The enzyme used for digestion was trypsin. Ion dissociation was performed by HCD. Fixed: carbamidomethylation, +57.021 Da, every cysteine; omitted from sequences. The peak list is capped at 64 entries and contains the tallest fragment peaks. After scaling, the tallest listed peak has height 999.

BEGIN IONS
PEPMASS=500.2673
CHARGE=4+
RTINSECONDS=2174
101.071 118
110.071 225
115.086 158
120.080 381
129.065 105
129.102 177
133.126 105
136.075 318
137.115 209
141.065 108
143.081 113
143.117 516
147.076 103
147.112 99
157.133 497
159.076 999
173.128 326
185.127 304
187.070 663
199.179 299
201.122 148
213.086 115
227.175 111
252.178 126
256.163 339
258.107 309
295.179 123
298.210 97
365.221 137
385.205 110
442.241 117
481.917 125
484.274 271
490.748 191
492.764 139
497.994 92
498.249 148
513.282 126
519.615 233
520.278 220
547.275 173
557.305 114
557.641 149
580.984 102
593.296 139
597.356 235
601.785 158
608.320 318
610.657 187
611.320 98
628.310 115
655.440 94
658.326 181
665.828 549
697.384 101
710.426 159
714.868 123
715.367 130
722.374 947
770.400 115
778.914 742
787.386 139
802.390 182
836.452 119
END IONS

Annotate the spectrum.
y1 +K = 147.112, y9^2+ = 608.320, y10^2+ +D = 665.828, y11^2+ +L = 722.374, y11^3+ = 481.917, y12^2+ +L = 778.914, y12^3+ = 519.615, y13^3+ +I = 557.305, y14^3+ +A = 580.984, b2 +DA = 187.070, b3 +A = 258.107, y1-H2O = 129.102, y12-NH3^2+ = 770.400, a2 = 159.076, int. AAI = 256.163, int. AIL = 298.210, imm. Q = 101.071, y13^3+ isotope = 557.641

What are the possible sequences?
1. DAAAILLDEQNKRPCRK (confident, 99%)